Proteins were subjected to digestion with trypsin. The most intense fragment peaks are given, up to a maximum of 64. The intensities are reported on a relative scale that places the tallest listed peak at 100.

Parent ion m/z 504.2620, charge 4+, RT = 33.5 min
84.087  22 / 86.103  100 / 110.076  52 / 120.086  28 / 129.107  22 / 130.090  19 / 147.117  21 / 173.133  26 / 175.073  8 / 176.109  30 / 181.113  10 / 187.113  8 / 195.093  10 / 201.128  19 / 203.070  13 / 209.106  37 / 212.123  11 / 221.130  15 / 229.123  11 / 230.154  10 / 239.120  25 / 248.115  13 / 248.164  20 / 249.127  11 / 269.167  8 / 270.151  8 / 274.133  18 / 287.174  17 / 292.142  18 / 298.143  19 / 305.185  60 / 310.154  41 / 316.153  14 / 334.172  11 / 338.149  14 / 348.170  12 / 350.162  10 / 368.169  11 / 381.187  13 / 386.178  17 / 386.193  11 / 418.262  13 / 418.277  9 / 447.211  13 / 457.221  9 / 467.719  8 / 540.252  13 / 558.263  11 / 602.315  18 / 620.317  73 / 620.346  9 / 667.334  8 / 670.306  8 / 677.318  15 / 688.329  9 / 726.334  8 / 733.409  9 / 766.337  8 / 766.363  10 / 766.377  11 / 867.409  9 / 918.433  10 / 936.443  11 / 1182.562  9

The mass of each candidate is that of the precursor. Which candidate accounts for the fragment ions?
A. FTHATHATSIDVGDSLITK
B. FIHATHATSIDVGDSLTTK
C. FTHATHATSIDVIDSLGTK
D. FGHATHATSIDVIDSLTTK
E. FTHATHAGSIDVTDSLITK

Option C. Totals of matched b and y ions: 11 for A, 2 for B, 14 for C, 2 for D and 8 for E.

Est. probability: 99%
Annotated peaks:
147.117,y1
248.164,y2
305.185,y3
418.262,y4
620.317,y6
733.409,y7
249.127,b2
386.178,b3
457.221,b4
558.263,b5
348.170,b6(2+)
766.363,b7
867.409,b8
1182.562,b11
130.090,y1-17
230.154,y2-18
287.174,y3-18
201.128,y4-17(2+)
602.315,y6-18
368.169,b3-18
540.252,b5-18
677.318,b6-18
936.443,b9-18
221.130,a2
292.142,int(THA-18)
298.143,int(SID-18)
310.154,int(THA)
316.153,int(SID)
381.187,int(ATHA)
447.211,int(HATH)